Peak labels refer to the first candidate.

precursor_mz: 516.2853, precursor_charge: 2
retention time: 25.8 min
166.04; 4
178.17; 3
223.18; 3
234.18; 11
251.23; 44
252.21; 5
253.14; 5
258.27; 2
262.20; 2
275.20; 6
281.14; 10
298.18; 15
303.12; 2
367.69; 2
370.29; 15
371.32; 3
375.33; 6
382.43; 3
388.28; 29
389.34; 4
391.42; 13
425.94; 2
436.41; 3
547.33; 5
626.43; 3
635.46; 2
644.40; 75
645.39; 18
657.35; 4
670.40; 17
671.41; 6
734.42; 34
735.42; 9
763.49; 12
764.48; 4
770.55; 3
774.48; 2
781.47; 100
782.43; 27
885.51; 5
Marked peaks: 223.18 (a2), 234.18 (b2-NH3 or b4-H2O++), 251.23 (b2), 262.20 (y2), 370.29 (b3-H2O), 371.32 (b3-H2O 13C), 375.33 (y3), 388.28 (b3), 389.34 (b3 13C), 391.42 (y7++), 547.33 (y5), 626.43 (y6-H2O), 644.40 (y6), 645.39 (y6 13C), 657.35 (b6), 763.49 (y7-H2O), 770.55 (b7), 781.47 (y7), 782.43 (y7 13C), 885.51 (b8)
Leading candidate: IHHPATLDK, secure, 99%
Chemical formula: C46H74N14O13 | Share of listed intensity explained: 74% | Observed mass: 1030.556 Da | Residues the ladder does not order: I1-H2, A5-T6

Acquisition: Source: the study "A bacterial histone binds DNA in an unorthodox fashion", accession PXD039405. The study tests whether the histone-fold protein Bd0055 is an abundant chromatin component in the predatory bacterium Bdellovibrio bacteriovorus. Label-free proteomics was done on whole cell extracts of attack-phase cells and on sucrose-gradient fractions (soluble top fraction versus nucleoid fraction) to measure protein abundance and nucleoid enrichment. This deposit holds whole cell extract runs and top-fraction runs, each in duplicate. Sample details: organism: Bdellovibrio bacteriovorus; material: cells; extract: sucrose gradient top fraction (soluble cytosolic proteins); method: LTQ Orbitrap Velos, CID, 120 min stepped gradient. Proteins were proteolysed with trypsin. Fragmented by CID. Expect fragment mass errors of up to 0.5 m/z.